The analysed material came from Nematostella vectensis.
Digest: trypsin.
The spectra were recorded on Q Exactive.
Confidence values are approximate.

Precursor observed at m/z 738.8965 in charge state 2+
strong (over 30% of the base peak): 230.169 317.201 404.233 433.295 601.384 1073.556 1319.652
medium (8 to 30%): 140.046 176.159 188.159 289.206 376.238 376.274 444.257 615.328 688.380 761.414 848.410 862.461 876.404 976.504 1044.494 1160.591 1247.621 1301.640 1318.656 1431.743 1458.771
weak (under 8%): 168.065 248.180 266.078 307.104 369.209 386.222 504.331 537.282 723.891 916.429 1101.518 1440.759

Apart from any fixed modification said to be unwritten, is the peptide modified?
The answer is yes: a TMT 6/10/11-plex tag on the N-terminus, carbamidomethylation on C6 and a TMT 6/10/11-plex tag on K10.

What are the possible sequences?
[+229.1629]-SSPNTC[+57.0215]PAGK[+229.1629]
Match confidence: almost certain
Lower-ranked matches: -

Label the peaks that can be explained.
230.169 (cleaved tag), 289.206 (a(1)), 317.201 (b(1)), 376.238 (a(2)), 376.274 (y(1)), 386.222 (b(2)-H2O), 404.233 (b(2)), 433.295 (y(2)), 504.331 (y(3)), 537.282 (y(8)(2+)), 601.384 (y(4)), 615.328 (b(4)), 761.414 (y(5)), 848.410 (a(6)), 862.461 (y(6)), 876.404 (b(6)), 976.504 (y(7)), 1044.494 (b(8)), 1073.556 (y(8)), 1101.518 (b(9)), 1160.591 (y(9))

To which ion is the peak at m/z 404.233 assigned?
m/z 404.233 corresponds to b(2), i.e. the first 2 residues (SS), charge 1+.